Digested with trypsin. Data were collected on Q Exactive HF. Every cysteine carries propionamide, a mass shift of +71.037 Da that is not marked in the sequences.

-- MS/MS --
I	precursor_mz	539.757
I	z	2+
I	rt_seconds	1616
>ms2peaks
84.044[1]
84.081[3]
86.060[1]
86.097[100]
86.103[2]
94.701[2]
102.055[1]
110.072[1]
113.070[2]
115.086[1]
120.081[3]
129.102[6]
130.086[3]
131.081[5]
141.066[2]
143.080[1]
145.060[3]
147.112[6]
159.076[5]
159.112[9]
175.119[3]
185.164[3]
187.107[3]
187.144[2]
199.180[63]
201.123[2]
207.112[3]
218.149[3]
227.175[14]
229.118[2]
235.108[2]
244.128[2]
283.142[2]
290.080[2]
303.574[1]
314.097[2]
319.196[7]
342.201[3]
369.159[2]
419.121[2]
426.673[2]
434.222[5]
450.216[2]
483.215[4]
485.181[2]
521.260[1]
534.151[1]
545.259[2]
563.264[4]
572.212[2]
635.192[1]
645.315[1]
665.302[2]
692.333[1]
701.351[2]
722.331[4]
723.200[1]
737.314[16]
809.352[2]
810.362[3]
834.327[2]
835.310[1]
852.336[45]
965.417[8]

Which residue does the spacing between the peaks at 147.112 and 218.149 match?
With a residue mass of 71.037, alanine (A) matches the gap of 71.037.

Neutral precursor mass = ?
1077.499 Da [(m/z − 1.00728) × 2].

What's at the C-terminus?
K, lysine.

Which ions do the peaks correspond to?
84.04 E-18 immonium, 84.08 K-17 immonium, 86.10 L/I immonium, 102.06 E immonium, 129.10 y1-18, 130.09 y1-17, 147.11 y1, 199.18 a2, 201.12 y2-17, 218.15 y2, 227.18 b2, 229.12 internal-LD, 290.08 internal-DC, 319.20 y3, 342.20 b3, 369.16 y6^2+, 419.12 internal-DCE, 426.67 y7^2+, 434.22 y4, 483.22 y8^2+, 534.15 internal-DCED, 545.26 y5-18, 563.26 y5, 737.31 y6, 834.33 y7-18, 835.31 y7-17, 852.34 y7, 965.42 y8

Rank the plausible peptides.
LLDCEDTAK (confidence 99%)